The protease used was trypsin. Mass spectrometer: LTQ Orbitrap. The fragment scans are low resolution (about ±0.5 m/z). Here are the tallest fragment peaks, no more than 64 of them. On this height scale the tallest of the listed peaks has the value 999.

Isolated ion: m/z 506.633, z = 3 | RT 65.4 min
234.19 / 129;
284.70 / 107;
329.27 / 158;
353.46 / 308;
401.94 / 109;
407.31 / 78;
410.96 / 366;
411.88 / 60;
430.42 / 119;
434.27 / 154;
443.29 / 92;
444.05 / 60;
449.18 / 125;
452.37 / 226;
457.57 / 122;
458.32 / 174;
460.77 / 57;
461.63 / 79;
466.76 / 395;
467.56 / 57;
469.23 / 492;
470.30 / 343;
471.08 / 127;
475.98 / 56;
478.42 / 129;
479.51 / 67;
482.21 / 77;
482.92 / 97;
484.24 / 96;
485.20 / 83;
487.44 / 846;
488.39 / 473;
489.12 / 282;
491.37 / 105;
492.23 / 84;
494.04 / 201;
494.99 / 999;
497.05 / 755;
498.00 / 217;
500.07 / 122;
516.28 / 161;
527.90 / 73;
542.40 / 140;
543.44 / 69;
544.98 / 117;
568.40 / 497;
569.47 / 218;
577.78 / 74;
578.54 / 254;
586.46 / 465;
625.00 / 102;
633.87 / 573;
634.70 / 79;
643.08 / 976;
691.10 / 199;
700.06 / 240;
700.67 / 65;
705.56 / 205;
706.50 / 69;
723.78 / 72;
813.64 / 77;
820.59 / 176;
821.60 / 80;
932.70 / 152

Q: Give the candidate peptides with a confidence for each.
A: EQAQK[Label:13C(6)]MVEK[Label:13C(6)]ALPK[Label:13C(6)]
Confidence: high

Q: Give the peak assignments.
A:
284.70  y(5)(2+)
329.27  b(3)
434.27  y(4)
466.76  b(8)-H2O(2+)
475.98  b(8)(2+)
568.40  y(5)
569.47  y(5)+i
578.54  b(10)(2+)